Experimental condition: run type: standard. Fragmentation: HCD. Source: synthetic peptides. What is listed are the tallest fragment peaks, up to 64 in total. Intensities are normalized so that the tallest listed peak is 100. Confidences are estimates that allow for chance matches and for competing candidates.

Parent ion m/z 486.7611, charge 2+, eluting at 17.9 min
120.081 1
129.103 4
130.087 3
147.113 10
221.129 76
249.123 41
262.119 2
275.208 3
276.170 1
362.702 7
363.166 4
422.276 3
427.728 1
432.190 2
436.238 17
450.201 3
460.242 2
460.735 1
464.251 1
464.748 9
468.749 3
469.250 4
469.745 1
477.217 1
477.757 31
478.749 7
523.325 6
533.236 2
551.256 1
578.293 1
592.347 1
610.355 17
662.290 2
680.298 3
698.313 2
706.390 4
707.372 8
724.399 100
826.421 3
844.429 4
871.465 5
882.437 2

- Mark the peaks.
  147.113 = y1 +K, 275.208 = y2 +K, 422.276 = y3 +F, 523.325 = y4 +T, 610.355 = y5 +S, 724.399 = y6 +N, 362.702 = y6(2+), 871.465 = y7 +F, 436.238 = y7(2+), 249.123 = b2 +TF, 363.166 = b3 +N, 450.201 = b4 +S, 698.313 = b6 +TF, 826.421 = b7 +K, 129.103 = y1-H2O, 130.087 = y1-NH3, 592.347 = y5-H2O, 706.390 = y6-H2O, 707.372 = y6-NH3, 427.728 = y7-NH3(2+), 432.190 = b4-H2O, 533.236 = b5-H2O, 680.298 = b6-H2O, 221.129 = a2, 477.757 = prec-H2O(2+), 262.119 = internal-FN, 276.170 = internal-FK, 464.251 = internal-STFK, 120.081 = imm(F)

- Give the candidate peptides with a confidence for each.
  - TFNSTFKK, 99%

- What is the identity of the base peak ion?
  The peak at m/z 724.399 is y6: the last 6 residues (NSTFKK), charge 1+.

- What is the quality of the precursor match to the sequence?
  That is an error of 0.0 ppm, since the calculated m/z is 486.7611.